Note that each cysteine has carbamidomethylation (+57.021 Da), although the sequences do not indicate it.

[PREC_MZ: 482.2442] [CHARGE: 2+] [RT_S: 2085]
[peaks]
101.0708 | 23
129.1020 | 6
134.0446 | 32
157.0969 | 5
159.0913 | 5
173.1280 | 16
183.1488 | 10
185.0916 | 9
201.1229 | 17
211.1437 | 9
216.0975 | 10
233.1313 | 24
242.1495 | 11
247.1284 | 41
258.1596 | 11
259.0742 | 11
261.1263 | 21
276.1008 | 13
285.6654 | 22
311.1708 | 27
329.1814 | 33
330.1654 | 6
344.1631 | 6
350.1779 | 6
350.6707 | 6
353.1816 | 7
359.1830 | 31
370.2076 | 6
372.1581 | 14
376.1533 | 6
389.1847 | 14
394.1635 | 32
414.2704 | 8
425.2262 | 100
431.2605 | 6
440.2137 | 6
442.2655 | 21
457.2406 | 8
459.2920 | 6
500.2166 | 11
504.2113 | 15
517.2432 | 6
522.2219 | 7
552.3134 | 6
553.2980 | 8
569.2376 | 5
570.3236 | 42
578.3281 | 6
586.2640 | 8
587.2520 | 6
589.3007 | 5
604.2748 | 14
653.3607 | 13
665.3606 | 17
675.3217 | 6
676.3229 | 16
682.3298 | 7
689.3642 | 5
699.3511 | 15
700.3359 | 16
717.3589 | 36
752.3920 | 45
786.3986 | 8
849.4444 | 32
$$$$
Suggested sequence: LSQLQM(+15.99)LD - almost certain
PTMs: oxidation on M6 | Molecular formula: C40H70N10O15S | Theoretical neutral mass: 962.4743 Da | Bond coverage: 6 of 7 | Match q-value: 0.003 | Measured neutral mass: 962.474 Da | Cleavage: one end was not made by the enzyme | Residues whose order the peaks leave open: L1-S2
Fragment assignments: 101.0708 is imm(Q), 134.0446 is y1, 173.1280 is a2, 201.1229 is b2, 247.1284 is y2, 311.1708 is b3-18, 329.1814 is b3, 330.1654 is y3-64, 370.2076 is internal QLQ, 376.1533 is y3-18, 389.1847 is internal LQM(+15.99), 394.1635 is y3, 414.2704 is a4, 442.2655 is b4, 457.2406 is internal SQLQ, 504.2113 is y4-18, 517.2432 is internal QLQM(+15.99), 522.2219 is y4, 552.3134 is b5-18, 553.2980 is b5-17, 570.3236 is b5, 653.3607 is b6-64, 689.3642 is a6, 699.3511 is b6-18, 700.3359 is b6-17, 717.3589 is b6, 786.3986 is y7-64

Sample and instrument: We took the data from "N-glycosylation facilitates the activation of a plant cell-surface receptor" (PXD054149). Sample species: Arabidopsis thaliana. Experimental condition: material: seedlings, MIK2-HA gel band; genotype: 35S::MIK2-HA overexpression; time: 2 weeks; medium: 1/2 MS plates; extract: anti-HA immunoprecipitation, in-gel trypsin digest. Digestion of the proteins employed trypsin. Fragmentation by HCD; spectra measured on Orbitrap Fusion Lumos.